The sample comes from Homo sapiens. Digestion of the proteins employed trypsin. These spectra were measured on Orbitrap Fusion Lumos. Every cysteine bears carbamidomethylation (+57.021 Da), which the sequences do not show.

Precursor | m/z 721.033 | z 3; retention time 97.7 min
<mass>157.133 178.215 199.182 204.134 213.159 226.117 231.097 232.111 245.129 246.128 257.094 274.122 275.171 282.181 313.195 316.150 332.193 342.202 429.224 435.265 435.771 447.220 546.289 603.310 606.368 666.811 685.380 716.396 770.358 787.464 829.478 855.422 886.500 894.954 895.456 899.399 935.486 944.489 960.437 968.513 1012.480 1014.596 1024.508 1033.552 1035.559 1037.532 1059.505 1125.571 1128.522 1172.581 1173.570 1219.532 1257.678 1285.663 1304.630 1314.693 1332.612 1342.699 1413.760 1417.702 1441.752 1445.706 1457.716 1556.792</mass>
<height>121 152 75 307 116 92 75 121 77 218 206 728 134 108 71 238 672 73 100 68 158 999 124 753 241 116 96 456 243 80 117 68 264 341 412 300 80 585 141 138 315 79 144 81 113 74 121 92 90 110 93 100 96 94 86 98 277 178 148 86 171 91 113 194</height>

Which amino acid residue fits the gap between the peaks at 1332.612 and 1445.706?
The observed gap, 113.094, agrees with the residue mass of leucine or isoleucine (L/I), 113.084.

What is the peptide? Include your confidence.
* LCVGVRPGECFGLLGVN[Deamidated]GAGK | 99%

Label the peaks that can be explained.
204.13	y2
275.17	y3
332.19	y4
447.22	y5
546.29	y6
603.31	y7
716.40	y8
829.48	y9
886.50	y10
894.95	y18++
944.49	y19++
1024.51	y20++
274.12	b2
685.38	b6
1128.52	b10
1332.61	b12
666.81	b12++
1445.71	b13
1304.63	y13-H2O
935.49	y19-H2O++
246.13	a2
1417.70	a13
895.46	y18++ iso1

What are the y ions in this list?
y2, y3, y4, y5, y6, y7, y8, y9, y10, y18, y19 and y20.